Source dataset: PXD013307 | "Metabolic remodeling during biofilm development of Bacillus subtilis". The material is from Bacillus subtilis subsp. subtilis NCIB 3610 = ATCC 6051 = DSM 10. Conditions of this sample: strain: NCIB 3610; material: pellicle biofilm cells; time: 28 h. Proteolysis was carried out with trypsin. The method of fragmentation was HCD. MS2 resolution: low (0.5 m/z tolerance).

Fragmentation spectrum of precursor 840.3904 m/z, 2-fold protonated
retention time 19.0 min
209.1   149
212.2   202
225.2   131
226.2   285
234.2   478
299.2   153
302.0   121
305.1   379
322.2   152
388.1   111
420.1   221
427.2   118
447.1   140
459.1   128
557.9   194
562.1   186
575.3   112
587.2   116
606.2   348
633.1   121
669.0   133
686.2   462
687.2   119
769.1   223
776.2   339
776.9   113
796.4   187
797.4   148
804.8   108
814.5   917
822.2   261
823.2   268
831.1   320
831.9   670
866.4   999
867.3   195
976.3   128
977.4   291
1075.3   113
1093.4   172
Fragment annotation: 234.2 -> y2 +SK, 305.1 -> y3 +A, 420.1 -> y4 +D, 606.2 -> y6 +GE, 769.1 -> y7 +Y, 866.4 -> y8 +P, 1093.4 -> y10 +VQ, 776.2 -> y14++, 226.2 -> b2 +KP, 427.2 -> b4 +NS, 587.2 -> b5 +C[+57.0215], 686.2 -> b6 +V, 814.5 -> b7 +Q, 977.4 -> y9-NH3, 209.1 -> b2-NH3, 322.2 -> b3-H2O, 796.4 -> b7-H2O, 831.1 -> precursor-H2O++, 687.2 -> b6 isotope, 867.3 -> y8 isotope
Shortlist:
* KPNSC[+57.0215]VQPYGEDASK: 0.99
PTMs: carbamidomethylation on C5 | Calculated monoisotopic mass: 1678.7621 Da | Precursor error: +2.5 ppm | Matched intensity: 65% | Bonds covered: 11 of 14 | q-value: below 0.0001 | Observed mass: 1678.766 Da | Residues the ladder does not order: N3-S4, G10-E11, S14-K15